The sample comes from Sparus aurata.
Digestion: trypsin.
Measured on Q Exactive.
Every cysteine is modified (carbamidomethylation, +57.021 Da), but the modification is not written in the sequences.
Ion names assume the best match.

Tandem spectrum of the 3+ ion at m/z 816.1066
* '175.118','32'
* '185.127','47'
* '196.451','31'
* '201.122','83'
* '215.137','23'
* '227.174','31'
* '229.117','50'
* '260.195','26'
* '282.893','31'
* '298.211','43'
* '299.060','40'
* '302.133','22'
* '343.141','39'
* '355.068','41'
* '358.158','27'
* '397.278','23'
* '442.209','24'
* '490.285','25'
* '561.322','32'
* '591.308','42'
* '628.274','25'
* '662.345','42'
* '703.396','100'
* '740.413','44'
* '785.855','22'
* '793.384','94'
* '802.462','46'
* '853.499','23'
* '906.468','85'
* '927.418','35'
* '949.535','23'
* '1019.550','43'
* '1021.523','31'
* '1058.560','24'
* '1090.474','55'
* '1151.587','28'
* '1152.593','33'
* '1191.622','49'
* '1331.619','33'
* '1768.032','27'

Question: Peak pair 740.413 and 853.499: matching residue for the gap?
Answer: They sit 113.086 apart, and that matches leucine or isoleucine (L/I) (residue mass 113.084).

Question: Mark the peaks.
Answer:
185.127,b2
260.195,y2
298.211,b3
302.133,internal VDS
397.278,internal AIIV
490.285,y4
561.322,y5
703.396,y7
740.413,b7
802.462,y8
853.499,b8
949.535,y9
1151.587,y11
1152.593,y11 13C

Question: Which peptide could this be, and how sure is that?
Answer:
* IAIIVDDIIDDVDSFVAAAETLK (0.98)

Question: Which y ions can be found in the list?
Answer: y2, y4, y5, y7, y8, y9 and y11.

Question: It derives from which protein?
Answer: Phosphoribosyl pyrophosphate synthase-associated protein 2 (PRPSAP2, A0A671XN77), residues 266 to 288.

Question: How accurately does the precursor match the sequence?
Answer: m/z (calc) = 816.1036; error = +3.6 ppm.

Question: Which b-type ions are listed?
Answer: b2, b3, b7 and b8.